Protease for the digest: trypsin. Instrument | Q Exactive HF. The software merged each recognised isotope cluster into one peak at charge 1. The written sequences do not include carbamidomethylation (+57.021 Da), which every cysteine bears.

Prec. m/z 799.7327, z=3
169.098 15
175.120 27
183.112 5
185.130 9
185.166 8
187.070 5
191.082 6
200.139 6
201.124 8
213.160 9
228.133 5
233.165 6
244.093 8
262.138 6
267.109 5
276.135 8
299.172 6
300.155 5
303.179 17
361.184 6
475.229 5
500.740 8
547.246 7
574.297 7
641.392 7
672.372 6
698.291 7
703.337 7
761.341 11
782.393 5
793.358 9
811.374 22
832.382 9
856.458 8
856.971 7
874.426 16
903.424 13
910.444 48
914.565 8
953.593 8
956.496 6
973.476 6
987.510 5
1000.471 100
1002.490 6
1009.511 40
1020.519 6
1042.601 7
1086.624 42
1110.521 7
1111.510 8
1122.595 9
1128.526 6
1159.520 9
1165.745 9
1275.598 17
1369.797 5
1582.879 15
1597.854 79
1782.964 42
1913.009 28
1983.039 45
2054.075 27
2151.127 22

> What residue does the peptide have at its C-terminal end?
R, arginine.

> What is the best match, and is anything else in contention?
#1 EHWSGTLVVLFQPAEEVGDGAR - high

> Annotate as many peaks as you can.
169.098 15 internal PA
175.120 27 y1
183.112 5 ?
185.130 9 ?
185.166 8 internal LV-CO
187.070 5 ?
191.082 6 ?
200.139 6 ?
201.124 8 ?
213.160 9 internal LV
228.133 5 ?
233.165 6 ?
244.093 8 internal DGA
262.138 6 ?
267.109 5 b2
276.135 8 internal FQ
299.172 6 ?
300.155 5 ?
303.179 17 y3
361.184 6 ?
475.229 5 y5
500.740 8 y10²⁺
547.246 7 ?
574.297 7 y6
641.392 7 ?
672.372 6 ?
698.291 7 b6
703.337 7 y7
761.341 11 ?
782.393 5 ?
793.358 9 b7-H2O
811.374 22 b7
832.382 9 y8
856.458 8 ?
856.971 7 ?
874.426 16 ?
903.424 13 y9
910.444 48 b8
914.565 8 ?
953.593 8 ?
956.496 6 ?
973.476 6 ?
987.510 5 ?
1000.471 100 y10
1002.490 6 ?
1009.511 40 b9
1020.519 6 ?
1042.601 7 ?
1086.624 42 ?
1110.521 7 y11-H2O
1111.510 8 y11-NH3
1122.595 9 b10
1128.526 6 y11
1159.520 9 ?
1165.745 9 ?
1275.598 17 y12
1369.797 5 ?
1582.879 15 ?
1597.854 79 ?
1782.964 42 ?
1913.009 28 ?
1983.039 45 ?
2054.075 27 ?
2151.127 22 ?

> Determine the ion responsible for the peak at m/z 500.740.
The peak at m/z 500.740 belongs to y10²⁺, i.e. the last 10 residues (PAEEVGDGAR), charge 2+.

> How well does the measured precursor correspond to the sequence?
The error is +0.1 ppm relative to the theoretical m/z of 799.7326.